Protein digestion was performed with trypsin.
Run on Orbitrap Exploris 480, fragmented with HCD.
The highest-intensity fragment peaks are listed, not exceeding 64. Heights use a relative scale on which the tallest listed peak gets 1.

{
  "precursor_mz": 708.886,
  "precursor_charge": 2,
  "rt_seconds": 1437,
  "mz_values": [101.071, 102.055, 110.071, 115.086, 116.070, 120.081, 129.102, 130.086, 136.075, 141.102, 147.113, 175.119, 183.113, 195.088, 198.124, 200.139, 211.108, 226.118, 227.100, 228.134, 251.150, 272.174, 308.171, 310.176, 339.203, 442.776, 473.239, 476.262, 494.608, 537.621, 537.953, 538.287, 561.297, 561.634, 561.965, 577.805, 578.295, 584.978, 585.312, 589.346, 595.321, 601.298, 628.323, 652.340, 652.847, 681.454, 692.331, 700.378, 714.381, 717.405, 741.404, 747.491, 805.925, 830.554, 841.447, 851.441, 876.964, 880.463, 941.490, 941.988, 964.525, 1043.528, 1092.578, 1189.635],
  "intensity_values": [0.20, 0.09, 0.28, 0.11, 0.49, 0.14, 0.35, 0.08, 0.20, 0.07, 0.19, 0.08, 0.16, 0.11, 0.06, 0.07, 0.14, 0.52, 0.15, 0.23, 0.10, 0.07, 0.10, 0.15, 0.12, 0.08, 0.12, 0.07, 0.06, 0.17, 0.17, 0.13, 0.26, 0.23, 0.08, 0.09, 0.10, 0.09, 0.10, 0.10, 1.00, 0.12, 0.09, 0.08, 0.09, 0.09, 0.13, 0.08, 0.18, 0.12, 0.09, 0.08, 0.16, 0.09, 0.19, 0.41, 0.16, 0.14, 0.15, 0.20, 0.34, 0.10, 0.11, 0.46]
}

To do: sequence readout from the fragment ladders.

In neutral form, the 2+ precursor at m/z 708.886 has a mass of 1415.757 Da.

From the C-terminus, the y series, with water plus one proton (19.018) as its origin:
y1 147.113: +128.095 = K
y2 310.176: +163.063 = Y
y3 473.239: +163.063 = Y
y4 601.298: +128.059 = Q
y5 714.381: +113.083 = L/I
y6 851.441: +137.060 = H
y7 964.525: +113.084 = L/I
y8 1092.578: +128.053 = Q
y9 1189.635: +97.057 = P
From the last y ion to the whole peptide (MH+): 227.13 = possibly A + R, or L/I + N, or Q + V

From these steps alone: <227.13>PQLHLQYYK. L stands for leucine or isoleucine, which have the same mass.

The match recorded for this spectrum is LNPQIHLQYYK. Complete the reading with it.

- LN: calculated 227.127, observed 227.13
Whole peptide: calculated 1415.756 Da, measured 1415.757.

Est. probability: 99%
Annotated peaks: 595.321 y9++, 226.118 internal-PQ, 1189.635 y9, 851.441 y6, 129.102 y1-H2O, 964.525 y7, 110.071 immonium H, 228.134 b2, 136.075 immonium Y, 101.071 immonium Q, 147.113 y1, 714.381 y5, 310.176 y2, 211.108 b2-NH3, 538.287 y8-NH3++, 473.239 y3, 717.405 internal-PQIHLQ, 601.298 y4, 339.203 internal-PQI, 1092.578 y8, 251.150 internal-IH, 589.346 internal-PQIHL, 652.847 y10++ 13C, 652.340 y10++, 700.378 parent-NH3++, 130.086 y1-NH3, 200.139 a2, 476.262 internal-PQIH, 198.124 internal-PQ-CO